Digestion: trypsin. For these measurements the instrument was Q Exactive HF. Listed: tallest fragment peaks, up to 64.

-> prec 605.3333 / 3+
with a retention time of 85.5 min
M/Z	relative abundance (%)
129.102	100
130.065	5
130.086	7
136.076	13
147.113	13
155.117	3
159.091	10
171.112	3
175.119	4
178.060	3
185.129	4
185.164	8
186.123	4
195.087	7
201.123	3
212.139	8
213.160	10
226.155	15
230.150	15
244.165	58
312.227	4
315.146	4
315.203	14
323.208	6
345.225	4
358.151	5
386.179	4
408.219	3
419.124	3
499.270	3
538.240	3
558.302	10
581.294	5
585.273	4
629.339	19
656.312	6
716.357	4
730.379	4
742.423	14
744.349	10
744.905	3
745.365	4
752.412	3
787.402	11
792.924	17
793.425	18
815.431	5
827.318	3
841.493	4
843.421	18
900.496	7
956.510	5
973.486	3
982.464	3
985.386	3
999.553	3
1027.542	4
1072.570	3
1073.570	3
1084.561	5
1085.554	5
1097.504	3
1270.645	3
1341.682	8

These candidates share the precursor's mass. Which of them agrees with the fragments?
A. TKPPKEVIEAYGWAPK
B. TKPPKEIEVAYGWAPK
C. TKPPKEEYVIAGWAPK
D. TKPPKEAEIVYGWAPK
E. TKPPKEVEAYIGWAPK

C, that is, TKPPKEEYVIAGWAPK. b and y ions that find a matching peak: 6 for A, 6 for B, 10 for C, 6 for D and 6 for E.

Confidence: very strong, 99%
Matched peaks:
129.102	y1-H2O
244.165	y2
629.339	y6
793.425	y14^2+i
792.924	y14^2
230.150	b2
226.155	y2-H2O
315.203	y3
742.423	y7
147.113	y1
136.076	Imm-Y
558.302	y5
159.091	Imm-W
212.139	b2-H2O
130.086	y1-NH3
323.208	int KPP
581.294	int PPKEE
315.146	int AGW
386.179	int AGWA
841.493	y8
1073.570	b9+i
1072.570	b9
Probable second peptide in the scan: GHYLNATAGTC(+57.02)EEMMK (3+), giving b2 195.087, b3 358.151, y4 538.240, b5 585.273, b6 656.312